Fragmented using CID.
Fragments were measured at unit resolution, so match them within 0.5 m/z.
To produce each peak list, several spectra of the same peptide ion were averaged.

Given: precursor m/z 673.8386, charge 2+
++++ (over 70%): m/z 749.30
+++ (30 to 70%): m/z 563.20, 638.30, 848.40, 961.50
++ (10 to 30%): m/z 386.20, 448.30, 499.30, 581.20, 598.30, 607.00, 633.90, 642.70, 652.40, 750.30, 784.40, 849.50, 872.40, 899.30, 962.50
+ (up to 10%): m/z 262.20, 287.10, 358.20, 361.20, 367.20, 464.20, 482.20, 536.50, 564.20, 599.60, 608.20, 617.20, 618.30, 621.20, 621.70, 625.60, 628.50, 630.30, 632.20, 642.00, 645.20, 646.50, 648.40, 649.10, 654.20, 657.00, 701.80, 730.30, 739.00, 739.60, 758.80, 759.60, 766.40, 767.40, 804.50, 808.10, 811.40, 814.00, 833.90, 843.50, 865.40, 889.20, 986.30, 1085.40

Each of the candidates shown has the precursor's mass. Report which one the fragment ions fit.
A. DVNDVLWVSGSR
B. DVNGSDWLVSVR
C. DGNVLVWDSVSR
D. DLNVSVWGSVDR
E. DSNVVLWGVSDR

Choice C, DGNVLVWDSVSR.

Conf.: 99%
Assignments: 262.20 -> y2; 287.10 -> b3; 358.20 -> a4; 361.20 -> y3; 386.20 -> b4; 448.30 -> y4; 482.20 -> b5-NH3; 499.30 -> b5; 563.20 -> y5; 564.20 -> y5 13C; 581.20 -> b6-NH3; 598.30 -> b6; 749.30 -> y6; 750.30 -> y6 13C; 766.40 -> b7-H2O; 767.40 -> b7-NH3; 784.40 -> b7; 848.40 -> y7; 849.50 -> y7 13C; 899.30 -> b8; 961.50 -> y8; 962.50 -> y8 13C